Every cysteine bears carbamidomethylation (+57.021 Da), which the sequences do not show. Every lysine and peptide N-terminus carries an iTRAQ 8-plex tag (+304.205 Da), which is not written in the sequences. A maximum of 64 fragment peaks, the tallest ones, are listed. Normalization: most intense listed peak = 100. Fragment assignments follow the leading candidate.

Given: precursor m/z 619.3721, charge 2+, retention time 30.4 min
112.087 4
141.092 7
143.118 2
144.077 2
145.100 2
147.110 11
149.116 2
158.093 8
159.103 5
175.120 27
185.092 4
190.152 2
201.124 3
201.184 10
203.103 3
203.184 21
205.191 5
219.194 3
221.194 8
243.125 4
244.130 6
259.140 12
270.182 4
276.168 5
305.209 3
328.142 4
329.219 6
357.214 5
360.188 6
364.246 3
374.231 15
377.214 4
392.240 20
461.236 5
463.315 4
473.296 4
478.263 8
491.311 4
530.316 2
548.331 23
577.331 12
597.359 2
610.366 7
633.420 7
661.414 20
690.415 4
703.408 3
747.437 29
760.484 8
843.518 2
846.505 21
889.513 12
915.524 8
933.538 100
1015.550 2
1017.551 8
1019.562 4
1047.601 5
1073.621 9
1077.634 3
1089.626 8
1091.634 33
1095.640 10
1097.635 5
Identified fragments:
175.120: y1
276.168: y2
377.214: y3
478.263: y4
577.331: y5
690.415: y6
747.437: y7
846.505: y8
392.240: b1
491.311: b2
548.331: b3
661.414: b4
760.484: b5
158.093: y1-NH3
259.140: y2-NH3
360.188: y3-NH3
461.236: y4-NH3
473.296: b2-H2O
530.316: b3-H2O
843.518: b6-H2O
364.246: a1
463.315: a2
633.420: a4
610.366: prec-H2O^2
270.182: VGI internal
112.087: Imm-R-NH3
Possible sequences:
#1 SVGIVTTTR [0.99]
PTMs: only the fixed ones
Molecular formula: C46[13C]7H96N15[15N]O17
Monoisotopic mass: 1236.7345 Da
Precursor mass error: -3.9 ppm
Explained intensity: 42%
Backbone bonds with an ion: 8 of 8
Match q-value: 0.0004
Precursor neutral mass: 1236.730 Da

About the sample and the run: The sample was sourced from Capra hircus. Sample conditions: strain: Anhui white goat; material: ovary; itraq mix: prepubertal and pubertal ovaries. The peptides come from proteins digested with trypsin. Spectra were acquired on Q Exactive HF.